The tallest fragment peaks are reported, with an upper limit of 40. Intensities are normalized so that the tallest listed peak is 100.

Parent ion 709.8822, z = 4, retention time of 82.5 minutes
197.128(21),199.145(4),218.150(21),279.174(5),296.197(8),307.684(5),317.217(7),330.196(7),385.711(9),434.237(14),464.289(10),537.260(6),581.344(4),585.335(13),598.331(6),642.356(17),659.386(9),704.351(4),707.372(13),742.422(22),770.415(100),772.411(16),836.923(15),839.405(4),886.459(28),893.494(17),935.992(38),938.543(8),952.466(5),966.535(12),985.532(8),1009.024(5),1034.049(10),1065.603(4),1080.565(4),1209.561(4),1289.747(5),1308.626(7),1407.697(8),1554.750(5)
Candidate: LRDSLGQPVVVENRPGAGGNLGADFVAK (90%)
Elemental formula: C123H202N38O39
Intensity explained: 76%
Cleavages seen: 12 of 27
Protein match: Extra-cytoplasmic Solute Receptor (bug, Q1LQ62)
Position in protein: 58-85
Taxon: Cupriavidus metallidurans
Measured neutral mass: 2835.500 Da
Residues the ladder does not order: L1-L5, E12-N20, G22-D24, A27-K28
Marked peaks:
197.128(21) (int PV),199.145(4) (int VV),218.150(21) (y2),279.174(5) (?),296.197(8) (int PVV),307.684(5) (?),317.217(7) (y3),330.196(7) (?),385.711(9) (b7++),434.237(14) (b8++),464.289(10) (y4),537.260(6) (?),581.344(4) (?),585.335(13) (b5),598.331(6) (?),642.356(17) (b6),659.386(9) (?),704.351(4) (?),707.372(13) (y7),742.422(22) (a7),770.415(100) (b7),772.411(16) (?),836.923(15) (y17++),839.405(4) (?),886.459(28) (y18++),893.494(17) (?),935.992(38) (y19++),938.543(8) (a9),952.466(5) (?),966.535(12) (b9),985.532(8) (y20++),1009.024(5) (b20++),1034.049(10) (y21++),1065.603(4) (b10),1080.565(4) (?),1209.561(4) (?),1289.747(5) (?),1308.626(7) (?),1407.697(8) (?),1554.750(5) (?)

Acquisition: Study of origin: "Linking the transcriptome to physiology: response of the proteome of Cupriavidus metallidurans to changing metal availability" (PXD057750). Organism of origin: Cupriavidus metallidurans CH34. Recorded for this sample: medium: Tris-buffered mineral salt medium with sodium gluconate. The digest was prepared with trypsin. Spectra were recorded on Orbitrap Exploris 480 using HCD fragmentation.